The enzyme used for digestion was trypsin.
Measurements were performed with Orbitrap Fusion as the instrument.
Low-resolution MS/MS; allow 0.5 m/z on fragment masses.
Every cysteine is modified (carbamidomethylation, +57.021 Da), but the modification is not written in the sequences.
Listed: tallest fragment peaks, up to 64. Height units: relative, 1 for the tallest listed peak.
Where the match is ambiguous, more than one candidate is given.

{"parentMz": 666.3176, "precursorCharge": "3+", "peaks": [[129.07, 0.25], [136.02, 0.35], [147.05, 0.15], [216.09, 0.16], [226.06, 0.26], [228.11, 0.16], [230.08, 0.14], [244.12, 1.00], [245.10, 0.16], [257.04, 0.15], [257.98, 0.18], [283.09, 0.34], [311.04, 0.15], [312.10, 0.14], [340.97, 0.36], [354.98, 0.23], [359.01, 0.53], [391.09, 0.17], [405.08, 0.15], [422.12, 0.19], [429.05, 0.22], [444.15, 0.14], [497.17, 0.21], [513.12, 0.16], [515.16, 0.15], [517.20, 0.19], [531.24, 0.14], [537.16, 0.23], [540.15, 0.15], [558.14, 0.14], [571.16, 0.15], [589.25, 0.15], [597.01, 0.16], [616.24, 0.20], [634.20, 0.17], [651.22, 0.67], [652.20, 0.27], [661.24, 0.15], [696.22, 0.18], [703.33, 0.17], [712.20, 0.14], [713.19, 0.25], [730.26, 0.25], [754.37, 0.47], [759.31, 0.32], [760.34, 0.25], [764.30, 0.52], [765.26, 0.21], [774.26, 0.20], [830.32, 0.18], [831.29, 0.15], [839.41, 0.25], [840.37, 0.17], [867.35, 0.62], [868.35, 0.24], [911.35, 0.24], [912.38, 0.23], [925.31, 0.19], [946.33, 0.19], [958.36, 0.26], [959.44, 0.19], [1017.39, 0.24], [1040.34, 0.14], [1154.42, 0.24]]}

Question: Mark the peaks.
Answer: [(129.07, "y1-H2O"), (147.05, "y1"), (216.09, "b2"), (422.12, "y3"), (444.15, "b4"), (513.12, "b5-H2O"), (531.24, "b5"), (537.16, "y4"), (634.20, "y10²⁺ or y5-NH3"), (651.22, "y5"), (652.20, "y5 isotope"), (712.20, "b7-H2O"), (713.19, "b7-NH3"), (730.26, "b7"), (764.30, "y6"), (765.26, "y6 isotope"), (911.35, "y7"), (1040.34, "y8"), (1154.42, "y9")]

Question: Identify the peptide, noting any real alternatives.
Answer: TNNNSQAINEFINDQFK 99%